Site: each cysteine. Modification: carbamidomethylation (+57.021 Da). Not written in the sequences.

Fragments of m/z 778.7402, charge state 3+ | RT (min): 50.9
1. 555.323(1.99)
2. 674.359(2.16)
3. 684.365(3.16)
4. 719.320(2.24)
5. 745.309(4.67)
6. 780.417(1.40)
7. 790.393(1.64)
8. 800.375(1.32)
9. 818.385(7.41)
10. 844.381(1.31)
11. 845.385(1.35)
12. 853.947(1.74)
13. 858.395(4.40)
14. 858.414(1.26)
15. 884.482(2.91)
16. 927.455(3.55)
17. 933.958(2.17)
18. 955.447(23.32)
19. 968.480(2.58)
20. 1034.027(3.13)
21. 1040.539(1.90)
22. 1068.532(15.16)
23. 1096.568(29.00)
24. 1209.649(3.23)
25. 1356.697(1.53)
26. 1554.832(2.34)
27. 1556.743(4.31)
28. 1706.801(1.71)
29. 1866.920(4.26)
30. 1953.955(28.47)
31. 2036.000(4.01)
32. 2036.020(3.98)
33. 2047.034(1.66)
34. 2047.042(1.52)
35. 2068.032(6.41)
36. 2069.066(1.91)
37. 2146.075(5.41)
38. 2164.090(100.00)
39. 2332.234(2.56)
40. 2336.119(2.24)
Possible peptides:
#1 GLPISCFNVHIPDSIEGITHK [0.99]
PTMs: only the fixed ones
Calculated monoisotopic mass: 2333.1838 Da
Share of listed intensity explained: 65%
Bonds covered: 11 of 20
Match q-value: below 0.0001
Neutral mass: 2333.199 Da
Residues the ladder does not order: G1-L2, N8-H10, P12-D13, S14-I15, G17-K21
Peak assignments:
m/z 555.323: y_5
m/z 684.365: y_6
m/z 719.320: int PISCFN
m/z 780.417: y_14(2+)
m/z 853.947: y_15(2+)
m/z 884.482: y_8
m/z 933.958: y_16(2+)
m/z 968.480: y_17-H2O(2+)
m/z 1034.027: y_18(2+)
m/z 1096.568: y_10
m/z 1209.649: y_11
m/z 1866.920: y_16
m/z 1953.955: y_17
m/z 2146.075: y_19-H2O
m/z 2164.090: y_19

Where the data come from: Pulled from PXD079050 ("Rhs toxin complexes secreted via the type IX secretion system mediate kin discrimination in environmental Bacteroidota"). The sample under study is from Chryseobacterium nematophagum. Experimental condition: material: culture supernatant (secreted proteins); time: overnight culture; extract: TCA precipitation. Proteins were subjected to digestion with trypsin. Measurements were performed with timsTOF HT as the instrument.